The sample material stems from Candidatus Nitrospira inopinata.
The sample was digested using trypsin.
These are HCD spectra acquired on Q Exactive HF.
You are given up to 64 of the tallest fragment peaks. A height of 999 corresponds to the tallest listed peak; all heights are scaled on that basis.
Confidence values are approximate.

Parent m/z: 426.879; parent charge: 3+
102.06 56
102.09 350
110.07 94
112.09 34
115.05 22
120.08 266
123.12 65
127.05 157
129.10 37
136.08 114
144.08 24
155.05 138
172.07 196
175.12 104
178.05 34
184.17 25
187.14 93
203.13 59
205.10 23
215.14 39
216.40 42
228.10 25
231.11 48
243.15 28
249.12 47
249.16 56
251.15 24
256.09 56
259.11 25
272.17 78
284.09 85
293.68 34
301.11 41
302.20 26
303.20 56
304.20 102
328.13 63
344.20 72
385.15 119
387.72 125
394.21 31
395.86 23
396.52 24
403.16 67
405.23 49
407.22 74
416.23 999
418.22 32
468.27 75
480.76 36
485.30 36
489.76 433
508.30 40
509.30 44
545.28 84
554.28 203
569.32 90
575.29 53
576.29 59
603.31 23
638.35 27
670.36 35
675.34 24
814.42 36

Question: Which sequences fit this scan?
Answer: GNEFGSTTGRPR
How sure: near certain, 99%

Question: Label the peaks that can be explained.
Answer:
y1	175.12
y2	272.17
y4	485.30
y4^2+	243.15
y5^2+	293.68
y6^2+	344.20
y7^2+	387.72
y8^2+	416.23
y9^2+	489.76
y10^2+	554.28
b2	172.07
b3	301.11
y4-NH3	468.27
y5-NH3	569.32
y6-NH3	670.36
y8-NH3	814.42
y8-H2O^2+	407.22
y9-H2O^2+	480.76
y10-H2O^2+	545.28
b2-NH3	155.05
b3-NH3	284.09
a2	144.08
internal FG	205.10
imm. E	102.06
imm. R-NH3	112.09
imm. F	120.08